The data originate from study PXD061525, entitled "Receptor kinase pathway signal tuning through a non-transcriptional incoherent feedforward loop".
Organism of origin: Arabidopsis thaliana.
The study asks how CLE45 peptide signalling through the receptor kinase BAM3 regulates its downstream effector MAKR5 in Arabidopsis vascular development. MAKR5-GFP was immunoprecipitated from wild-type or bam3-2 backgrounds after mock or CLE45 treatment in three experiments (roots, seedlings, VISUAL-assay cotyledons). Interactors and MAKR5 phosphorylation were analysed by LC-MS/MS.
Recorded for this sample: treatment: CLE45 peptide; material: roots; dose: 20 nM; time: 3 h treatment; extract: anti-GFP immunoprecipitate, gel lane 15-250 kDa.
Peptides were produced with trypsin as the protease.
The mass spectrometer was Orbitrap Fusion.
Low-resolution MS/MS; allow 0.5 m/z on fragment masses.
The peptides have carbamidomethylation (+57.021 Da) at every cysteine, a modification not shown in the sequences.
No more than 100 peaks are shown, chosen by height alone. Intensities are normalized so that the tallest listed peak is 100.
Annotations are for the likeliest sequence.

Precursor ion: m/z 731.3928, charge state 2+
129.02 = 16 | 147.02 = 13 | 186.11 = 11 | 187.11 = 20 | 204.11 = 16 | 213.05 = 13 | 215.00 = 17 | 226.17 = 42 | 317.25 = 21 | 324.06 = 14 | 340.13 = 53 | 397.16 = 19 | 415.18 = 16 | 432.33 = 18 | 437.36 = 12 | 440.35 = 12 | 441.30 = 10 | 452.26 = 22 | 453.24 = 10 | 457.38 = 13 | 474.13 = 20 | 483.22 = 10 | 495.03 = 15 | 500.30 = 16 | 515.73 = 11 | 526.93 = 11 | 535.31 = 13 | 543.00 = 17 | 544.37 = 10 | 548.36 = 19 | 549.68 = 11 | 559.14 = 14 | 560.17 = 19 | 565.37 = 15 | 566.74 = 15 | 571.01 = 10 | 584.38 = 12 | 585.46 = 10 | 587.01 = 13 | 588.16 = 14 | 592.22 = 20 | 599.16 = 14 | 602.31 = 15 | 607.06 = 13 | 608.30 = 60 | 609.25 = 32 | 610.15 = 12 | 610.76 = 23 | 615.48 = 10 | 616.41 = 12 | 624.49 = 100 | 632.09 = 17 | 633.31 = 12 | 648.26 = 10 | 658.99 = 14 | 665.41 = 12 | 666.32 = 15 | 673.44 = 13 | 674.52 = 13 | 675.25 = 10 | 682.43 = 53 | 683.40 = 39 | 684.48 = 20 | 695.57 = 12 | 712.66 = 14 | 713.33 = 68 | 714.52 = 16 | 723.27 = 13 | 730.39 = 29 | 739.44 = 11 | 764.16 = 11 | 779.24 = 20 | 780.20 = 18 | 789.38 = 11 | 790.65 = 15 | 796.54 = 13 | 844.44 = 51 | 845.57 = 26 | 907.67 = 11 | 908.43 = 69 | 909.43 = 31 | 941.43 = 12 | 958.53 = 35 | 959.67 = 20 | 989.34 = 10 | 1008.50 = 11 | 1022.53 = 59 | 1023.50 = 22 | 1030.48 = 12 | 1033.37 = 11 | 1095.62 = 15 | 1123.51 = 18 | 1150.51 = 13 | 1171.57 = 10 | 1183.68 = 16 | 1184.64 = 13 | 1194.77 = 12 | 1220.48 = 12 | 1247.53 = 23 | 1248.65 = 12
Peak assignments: 129.02 [y1-H2O], 147.02 [y1], 187.11 [a2], 215.00 [b2], 440.35 [b4], 452.26 [y4], 565.37 [y5], 624.49 [y11++], 908.43 [y8], 909.43 [y8 13C], 1022.53 [y9], 1023.50 [y9 13C], 1150.51 [y10], 1247.53 [y11], 1248.65 [y11 13C]
Putative peptide: ITPQNPM[Oxidation]VISFAK
Confidence: 0.99
Close rivals: none
Share of listed intensity explained: 23% | Cleavages seen: 7 of 12 | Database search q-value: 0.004 | Measured neutral mass: 1460.771 Da | Stretches of unproven order: I1-T2, P6-V8, S10-A12